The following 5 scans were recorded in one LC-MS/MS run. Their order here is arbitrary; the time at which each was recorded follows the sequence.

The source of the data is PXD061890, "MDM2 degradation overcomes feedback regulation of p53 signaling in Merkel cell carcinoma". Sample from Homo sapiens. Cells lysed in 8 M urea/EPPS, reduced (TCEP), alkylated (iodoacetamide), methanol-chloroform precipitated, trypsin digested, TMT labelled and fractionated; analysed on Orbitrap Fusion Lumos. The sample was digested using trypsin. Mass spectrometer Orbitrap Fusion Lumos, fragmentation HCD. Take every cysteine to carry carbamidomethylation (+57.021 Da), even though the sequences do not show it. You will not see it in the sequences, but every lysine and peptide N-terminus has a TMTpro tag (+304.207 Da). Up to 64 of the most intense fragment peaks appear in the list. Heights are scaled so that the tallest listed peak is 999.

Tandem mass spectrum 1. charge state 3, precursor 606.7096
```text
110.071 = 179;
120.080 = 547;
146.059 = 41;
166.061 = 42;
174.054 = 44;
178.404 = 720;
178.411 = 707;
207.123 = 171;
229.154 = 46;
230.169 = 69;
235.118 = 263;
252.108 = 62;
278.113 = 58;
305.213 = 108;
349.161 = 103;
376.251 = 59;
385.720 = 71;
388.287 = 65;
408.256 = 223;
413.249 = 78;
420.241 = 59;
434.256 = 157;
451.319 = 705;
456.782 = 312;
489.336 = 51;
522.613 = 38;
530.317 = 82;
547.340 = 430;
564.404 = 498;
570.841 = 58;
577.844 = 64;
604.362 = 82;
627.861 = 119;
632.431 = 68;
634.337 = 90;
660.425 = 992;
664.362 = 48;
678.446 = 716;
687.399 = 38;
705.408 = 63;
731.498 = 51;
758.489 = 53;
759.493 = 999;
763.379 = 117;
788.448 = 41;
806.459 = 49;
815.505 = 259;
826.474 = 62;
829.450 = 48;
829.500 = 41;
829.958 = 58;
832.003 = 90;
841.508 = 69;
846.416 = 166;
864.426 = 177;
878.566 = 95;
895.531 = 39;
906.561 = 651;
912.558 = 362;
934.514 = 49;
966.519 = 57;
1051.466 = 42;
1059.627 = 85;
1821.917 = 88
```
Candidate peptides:
#1 ELIVFPHNLK | 99%
Peak assignments:
ion	m/z
imm. H	110.071
imm. F	120.080
int PH-CO	207.123
int PH	235.118
int HN	252.108
cleaved tag	305.213
int PHN	349.161
y4++	408.256
b1	434.256
y1	451.319
y5++	456.782
y6++	530.317
b2	547.340
y2	564.404
b7++	570.841
b8++	627.861
a3	632.431
b3	660.425
y3	678.446
a4	731.498
b4	759.493
y4	815.505
a5	878.566
y5-NH3	895.531
b5	906.561
y5	912.558
y6	1059.627
RT (min): 55.5

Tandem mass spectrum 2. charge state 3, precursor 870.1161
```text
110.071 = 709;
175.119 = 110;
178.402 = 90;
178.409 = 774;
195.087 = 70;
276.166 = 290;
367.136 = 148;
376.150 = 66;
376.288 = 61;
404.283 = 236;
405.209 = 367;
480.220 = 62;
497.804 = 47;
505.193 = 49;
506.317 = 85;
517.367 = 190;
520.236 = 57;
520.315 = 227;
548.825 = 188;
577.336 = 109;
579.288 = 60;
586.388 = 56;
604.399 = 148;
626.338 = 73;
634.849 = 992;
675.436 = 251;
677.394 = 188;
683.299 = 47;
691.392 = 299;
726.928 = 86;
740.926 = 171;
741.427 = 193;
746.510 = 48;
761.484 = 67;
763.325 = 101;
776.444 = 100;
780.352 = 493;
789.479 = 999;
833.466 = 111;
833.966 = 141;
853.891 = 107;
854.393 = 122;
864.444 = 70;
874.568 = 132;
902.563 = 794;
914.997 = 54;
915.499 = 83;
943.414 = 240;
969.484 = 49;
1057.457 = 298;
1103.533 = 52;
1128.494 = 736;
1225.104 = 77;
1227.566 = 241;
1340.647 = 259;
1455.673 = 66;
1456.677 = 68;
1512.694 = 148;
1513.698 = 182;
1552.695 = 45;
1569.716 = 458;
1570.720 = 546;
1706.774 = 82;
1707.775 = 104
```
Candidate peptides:
#1 VLSANLHGGDLVANYPYDETR | 99%
Peak assignments:
ion	m/z
imm. H	110.071
y1	175.119
int HG	195.087
y2	276.166
int HGGD	367.136
int PYD	376.150
a1	376.288
b1	404.283
y3	405.209
int PYDE	505.193
b2	517.367
y4	520.236
b7++	520.315
b8++	548.825
b9++	577.336
b3-H2O	586.388
b3	604.399
b10-NH3++	626.338
b10++	634.849
b4	675.436
y5	683.299
b11++	691.392
b12++	740.926
b12++ isotope	741.427
a5	761.484
y6-NH3	763.325
b13++	776.444
y6	780.352
b5	789.479
b14++	833.466
b14++ isotope	833.966
y15++	853.891
y15++ isotope	854.393
parent-NH3+++	864.444
a6	874.568
b6	902.563
b15++	914.997
b15++ isotope	915.499
y7	943.414
y8	1057.457
y9	1128.494
y10	1227.566
y11	1340.647
y12	1455.673
y12 isotope	1456.677
y13	1512.694
y13 isotope	1513.698
y14-NH3	1552.695
y14	1569.716
y14 isotope	1570.720
y15	1706.774
y15 isotope	1707.775
RT (min): 44.4

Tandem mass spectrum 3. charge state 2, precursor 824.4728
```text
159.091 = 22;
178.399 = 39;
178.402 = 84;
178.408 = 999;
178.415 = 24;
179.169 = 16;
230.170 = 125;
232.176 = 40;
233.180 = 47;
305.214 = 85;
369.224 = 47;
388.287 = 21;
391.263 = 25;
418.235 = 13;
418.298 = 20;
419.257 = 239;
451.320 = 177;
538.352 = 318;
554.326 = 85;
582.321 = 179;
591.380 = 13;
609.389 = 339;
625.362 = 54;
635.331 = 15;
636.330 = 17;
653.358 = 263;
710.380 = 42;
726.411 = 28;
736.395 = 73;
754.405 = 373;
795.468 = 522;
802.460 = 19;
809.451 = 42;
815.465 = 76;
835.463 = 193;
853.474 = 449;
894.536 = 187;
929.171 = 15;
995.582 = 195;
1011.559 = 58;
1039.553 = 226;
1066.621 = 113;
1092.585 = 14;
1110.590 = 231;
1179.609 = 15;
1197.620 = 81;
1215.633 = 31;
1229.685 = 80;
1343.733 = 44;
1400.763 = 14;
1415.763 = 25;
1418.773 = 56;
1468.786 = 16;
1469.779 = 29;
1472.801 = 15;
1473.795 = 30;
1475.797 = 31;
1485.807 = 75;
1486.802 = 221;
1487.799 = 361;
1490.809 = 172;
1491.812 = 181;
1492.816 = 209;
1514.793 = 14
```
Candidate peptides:
#1 NYATVWASK | 99%
Peak assignments:
ion	m/z
imm. W	159.091
cleaved tag	305.214
a1	391.263
b1	419.257
y1	451.320
y2	538.352
a2	554.326
b2	582.321
y3-H2O	591.380
y3	609.389
a3	625.362
b3-NH3	636.330
b3	653.358
a4	726.411
b4-H2O	736.395
b4	754.405
y4	795.468
parent-H2O++	815.465
b5-H2O	835.463
b5	853.474
y5	894.536
y6	995.582
a6	1011.559
b6	1039.553
y7	1066.621
b7-H2O	1092.585
b7	1110.590
b8-H2O	1179.609
b8	1197.620
y8	1229.685
RT (min): 32.9

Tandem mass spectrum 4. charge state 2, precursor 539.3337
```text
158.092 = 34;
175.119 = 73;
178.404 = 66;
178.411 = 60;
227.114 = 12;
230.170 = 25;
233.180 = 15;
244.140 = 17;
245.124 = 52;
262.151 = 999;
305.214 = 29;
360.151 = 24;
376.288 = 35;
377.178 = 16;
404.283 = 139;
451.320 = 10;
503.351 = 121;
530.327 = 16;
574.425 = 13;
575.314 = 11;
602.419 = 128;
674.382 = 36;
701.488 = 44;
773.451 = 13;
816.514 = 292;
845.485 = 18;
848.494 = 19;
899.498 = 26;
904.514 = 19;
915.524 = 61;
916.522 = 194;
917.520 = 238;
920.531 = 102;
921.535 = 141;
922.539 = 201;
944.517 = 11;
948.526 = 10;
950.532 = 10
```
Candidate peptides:
#1 VVVVDSR | 99%
Peak assignments:
ion	m/z
y1-NH3	158.092
y1	175.119
y2-H2O	244.140
y2-NH3	245.124
y2	262.151
cleaved tag	305.214
y3-NH3	360.151
a1	376.288
y3	377.178
b1	404.283
b2	503.351
parent-H2O++	530.327
a3	574.425
y5	575.314
b3	602.419
y6	674.382
b4	701.488
b5	816.514
RT (min): 12.9

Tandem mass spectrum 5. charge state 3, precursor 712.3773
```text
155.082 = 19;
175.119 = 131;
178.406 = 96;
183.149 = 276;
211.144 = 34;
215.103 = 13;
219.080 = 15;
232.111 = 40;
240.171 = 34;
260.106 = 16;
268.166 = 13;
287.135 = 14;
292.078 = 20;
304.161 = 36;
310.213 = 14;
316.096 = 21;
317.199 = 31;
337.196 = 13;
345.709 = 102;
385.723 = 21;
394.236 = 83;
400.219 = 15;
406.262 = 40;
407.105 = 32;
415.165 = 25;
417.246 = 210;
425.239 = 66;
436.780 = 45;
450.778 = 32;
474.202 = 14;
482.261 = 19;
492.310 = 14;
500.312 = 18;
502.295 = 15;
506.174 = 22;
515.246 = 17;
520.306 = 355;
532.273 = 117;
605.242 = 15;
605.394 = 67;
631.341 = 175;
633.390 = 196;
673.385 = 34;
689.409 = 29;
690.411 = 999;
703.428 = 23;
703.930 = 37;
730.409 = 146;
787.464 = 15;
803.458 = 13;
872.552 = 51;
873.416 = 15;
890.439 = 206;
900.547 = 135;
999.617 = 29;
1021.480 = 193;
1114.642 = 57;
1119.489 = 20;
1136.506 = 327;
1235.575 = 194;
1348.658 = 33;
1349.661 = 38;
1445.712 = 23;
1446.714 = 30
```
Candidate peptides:
#1 TNLGPIVDMCVVDLER | 99%
Peak assignments:
ion	m/z
int GP	155.082
y1	175.119
int PI-CO	183.149
int PI	211.144
int VD	215.103
int CV-CO	232.111
int CV	260.106
int LGP	268.166
y2-NH3	287.135
int MC	292.078
y2	304.161
int PIV	310.213
y3-NH3	400.219
b1	406.262
int DMC	407.105
y3	417.246
int PIVD	425.239
int CVVD	474.202
a2	492.310
b2-H2O	502.295
int VDMC	506.174
y4-NH3	515.246
b2	520.306
y4	532.273
a3	605.394
y5	631.341
b3	633.390
b4-NH3	673.385
b4	690.411
y6	730.409
b5	787.464
a6	872.552
y7-NH3	873.416
y7	890.439
b6	900.547
b7	999.617
y8	1021.480
b8	1114.642
y9-NH3	1119.489
y9	1136.506
y10	1235.575
y11	1348.658
y11 isotope	1349.661
y12	1445.712
y12 isotope	1446.714
RT (min): 73.3